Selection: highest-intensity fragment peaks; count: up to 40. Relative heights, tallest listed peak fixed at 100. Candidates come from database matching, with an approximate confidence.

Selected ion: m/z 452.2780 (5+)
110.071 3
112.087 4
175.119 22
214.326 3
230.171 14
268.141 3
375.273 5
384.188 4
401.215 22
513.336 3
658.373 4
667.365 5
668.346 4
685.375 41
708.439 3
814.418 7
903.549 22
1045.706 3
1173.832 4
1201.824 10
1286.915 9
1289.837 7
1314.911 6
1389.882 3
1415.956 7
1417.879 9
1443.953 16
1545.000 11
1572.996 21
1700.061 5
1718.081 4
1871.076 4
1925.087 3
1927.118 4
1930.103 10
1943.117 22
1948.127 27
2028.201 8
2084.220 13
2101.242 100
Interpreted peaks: 175.119: y1+ +R | 401.215: y3+ +PE | 685.375: y5+ +QR | 814.418: y6+ +E | 1201.824: b5+ | 1314.911: b6+ +L | 1443.953: b7+ +E | 1572.996: b8+ +E | 384.188: y3-NH3+ | 667.365: y5-H2O+ | 668.346: y5-NH3+ | 1173.832: a5+ | 1286.915: a6+ | 1415.956: a7+ | 1545.000: a8+ | 112.087: imm(R-NH3) | 230.171: whole tag
Rank 1: [+229.1629]-SIK[+229.1629]GK[+229.1629]LEEQRPER
Chance of being right: 0.99
Mods: a TMT 6/10/11-plex tag on the N-terminus, a TMT 6/10/11-plex tag on K3 and a TMT 6/10/11-plex tag on K5
Formula: C90[13C]12H176N25[15N]3O28
Theoretical neutral mass: 2256.3522 Da
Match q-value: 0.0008
Protein's organism: Homo sapiens
Precursor neutral mass: 2256.354 Da
Stretches of unproven order: S1-K5, Q9-R10, P11-E12

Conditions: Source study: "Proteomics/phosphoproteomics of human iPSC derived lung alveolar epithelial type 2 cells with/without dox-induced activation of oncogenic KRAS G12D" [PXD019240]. Sample origin: Homo sapiens. Sample details: strain: iPSC line with NKX2-1 GFP and SFTPC tdTomato reporters; material: iPSC-derived alveolar epithelial type 2 cells; genotype: doxycycline-inducible KRAS G12D in AAVS1; extract: whole proteome; tmt mix: doxycycline vs vehicle. Digestion was done with trypsin. Mass spectrometer used: Q Exactive HF-X. Where isotope peaks gave a fragment's charge, it was converted to its singly charged m/z.